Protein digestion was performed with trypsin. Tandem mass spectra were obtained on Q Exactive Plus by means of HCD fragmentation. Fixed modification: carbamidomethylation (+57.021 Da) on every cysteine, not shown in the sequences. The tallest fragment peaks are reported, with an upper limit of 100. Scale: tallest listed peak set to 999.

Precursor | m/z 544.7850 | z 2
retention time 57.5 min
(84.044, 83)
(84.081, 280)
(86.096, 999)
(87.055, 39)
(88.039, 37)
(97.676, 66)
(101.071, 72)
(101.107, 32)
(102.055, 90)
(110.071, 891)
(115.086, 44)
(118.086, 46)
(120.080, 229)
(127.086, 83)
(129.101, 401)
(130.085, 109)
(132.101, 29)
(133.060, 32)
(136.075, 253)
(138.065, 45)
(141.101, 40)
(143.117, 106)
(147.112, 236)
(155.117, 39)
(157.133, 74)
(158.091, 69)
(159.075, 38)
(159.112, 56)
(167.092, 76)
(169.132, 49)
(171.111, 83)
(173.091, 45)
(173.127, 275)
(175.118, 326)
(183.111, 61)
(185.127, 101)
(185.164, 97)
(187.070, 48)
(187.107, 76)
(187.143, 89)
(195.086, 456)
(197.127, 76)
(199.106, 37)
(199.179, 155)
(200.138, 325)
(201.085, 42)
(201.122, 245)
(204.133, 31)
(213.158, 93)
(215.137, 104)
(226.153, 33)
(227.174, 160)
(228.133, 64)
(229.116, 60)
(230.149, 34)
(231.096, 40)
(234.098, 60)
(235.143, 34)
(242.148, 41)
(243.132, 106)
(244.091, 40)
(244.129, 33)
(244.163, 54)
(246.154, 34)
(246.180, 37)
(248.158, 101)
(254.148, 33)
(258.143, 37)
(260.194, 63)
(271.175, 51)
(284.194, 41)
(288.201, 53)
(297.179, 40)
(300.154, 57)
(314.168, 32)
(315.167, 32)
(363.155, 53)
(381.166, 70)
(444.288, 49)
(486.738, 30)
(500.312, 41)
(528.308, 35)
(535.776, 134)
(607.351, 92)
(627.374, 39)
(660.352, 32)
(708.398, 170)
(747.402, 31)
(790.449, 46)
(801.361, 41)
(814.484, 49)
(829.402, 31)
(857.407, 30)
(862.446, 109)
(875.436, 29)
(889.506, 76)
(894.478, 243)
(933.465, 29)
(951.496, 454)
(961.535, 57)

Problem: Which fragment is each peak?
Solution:
175.118 → y1
288.201 → y2
444.288 → y4
607.351 → y5
708.398 → y6
894.478 → y7
951.496 → y8
195.086 → b2
381.166 → b3
801.361 → b7
158.091 → y1-NH3
271.175 → y2-NH3
363.155 → b3-H2O
167.092 → a2
535.776 → precursor-H2O(2+)
185.164 → internal VI-CO
213.158 → internal VI
86.096 → immonium L/I
110.071 → immonium H
136.075 → immonium Y

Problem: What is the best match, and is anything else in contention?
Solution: HGWTYGVIR (almost certain, 99%)

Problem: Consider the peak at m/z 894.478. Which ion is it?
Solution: Peak at m/z 894.478, assigned y7: the last 7 residues (WTYGVIR), charge 1+.

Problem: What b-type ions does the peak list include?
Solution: b2, b3 and b7.